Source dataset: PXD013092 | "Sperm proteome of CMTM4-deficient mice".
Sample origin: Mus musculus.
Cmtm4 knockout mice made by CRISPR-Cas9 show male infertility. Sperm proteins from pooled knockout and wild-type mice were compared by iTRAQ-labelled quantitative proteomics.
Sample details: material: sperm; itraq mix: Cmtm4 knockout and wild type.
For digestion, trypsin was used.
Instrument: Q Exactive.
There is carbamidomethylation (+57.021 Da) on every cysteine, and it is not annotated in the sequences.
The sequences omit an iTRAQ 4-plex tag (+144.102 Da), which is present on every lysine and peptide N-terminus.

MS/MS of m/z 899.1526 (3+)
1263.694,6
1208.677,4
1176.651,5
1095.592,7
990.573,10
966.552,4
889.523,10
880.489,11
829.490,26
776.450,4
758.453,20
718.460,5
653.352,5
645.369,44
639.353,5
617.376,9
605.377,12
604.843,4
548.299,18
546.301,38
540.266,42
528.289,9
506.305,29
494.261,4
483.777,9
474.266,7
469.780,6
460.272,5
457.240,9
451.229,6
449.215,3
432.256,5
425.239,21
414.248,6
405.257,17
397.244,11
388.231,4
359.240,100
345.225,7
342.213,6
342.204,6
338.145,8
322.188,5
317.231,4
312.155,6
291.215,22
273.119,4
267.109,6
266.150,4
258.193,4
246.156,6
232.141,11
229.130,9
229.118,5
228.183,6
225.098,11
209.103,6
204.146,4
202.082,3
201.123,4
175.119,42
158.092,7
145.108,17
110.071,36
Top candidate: SLSNVIAHEISHSWTGNLVTNK, 0.99
PTMs: only the fixed ones | Molecular formula: C113[13C]6H191N33[15N]2O36 | Calculated monoisotopic mass: 2694.4333 Da | Precursor mass error: +1.0 ppm | Cleavages seen: 19 of 21 | From protein: Leukotriene A-4 hydrolase (Lta4h, P24527) | Species: Mus musculus
Explained peaks:
immonium H: 110.071
cleaved tag: 145.108
LS internal: 201.123
SN internal: 202.082
a1: 204.146
AH internal: 209.103
SH internal: 225.098
b1: 232.141
HE internal: 267.109
TGN internal: 273.119
y1: 291.215
a2: 317.231
IAH internal: 322.188
AHE internal: 338.145
b2: 345.225
y2-NH3: 388.231
y2: 405.257
b3-H2O: 414.248
b3: 432.256
IAHE internal: 451.229
b8^2: 483.777
y3: 506.305
b4-H2O: 528.289
b4: 546.301
b9^2: 548.299
b10^2: 604.843
y4: 605.377
a5: 617.376
b11-H2O^2: 639.353
b5: 645.369
y5: 718.460
b6: 758.453
b7: 829.490
y7: 889.523
b8: 966.552
y8: 990.573
b9: 1095.592
y9: 1176.651
b10: 1208.677
y10: 1263.694